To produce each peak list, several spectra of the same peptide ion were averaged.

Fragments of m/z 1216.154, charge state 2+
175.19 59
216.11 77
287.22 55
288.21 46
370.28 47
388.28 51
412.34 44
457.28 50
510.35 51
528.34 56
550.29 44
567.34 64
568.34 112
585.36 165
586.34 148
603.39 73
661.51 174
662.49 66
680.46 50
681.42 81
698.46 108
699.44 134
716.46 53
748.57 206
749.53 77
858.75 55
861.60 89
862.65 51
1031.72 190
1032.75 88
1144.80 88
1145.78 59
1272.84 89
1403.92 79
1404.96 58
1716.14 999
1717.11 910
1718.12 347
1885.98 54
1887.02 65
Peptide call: TANTSAGIPSQMQLGLLSPLYLR (confidence 0.99)
PTMs: none | Chemical formula: C107H179N29O33S | Calculated mass: 2430.2941 Da | Intensity explained: 78% | Residues whose order the peaks leave open: T1-N3, S5-G7, P9-Q11, G15-L16, P19-L22
Fragment annotation:
ion	m/z
y15	1716.14
y15 iso1	1717.11
y6	748.57
y9	1031.72
y5	661.51
b7-H2O	585.36
b8-NH3	699.44
b8-H2O	698.46
y7	861.60
y11	1272.84
y10	1144.80
y9 iso1	1032.75
y12	1403.92
y6 iso1	749.53
b7	603.39
y5 iso1	662.49
y10 iso1	1145.78
y1	175.19
y12 iso1	1404.96
b6-H2O	528.34
y15^2	858.75
b3	287.22
b8	716.46
b4	388.28
y7 iso1	862.65
b5-H2O	457.28
b4-H2O	370.28

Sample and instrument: The sample is from Zea mays. Fragmentation was carried out by HCD. Low-resolution MS/MS; allow 0.5 m/z on fragment masses.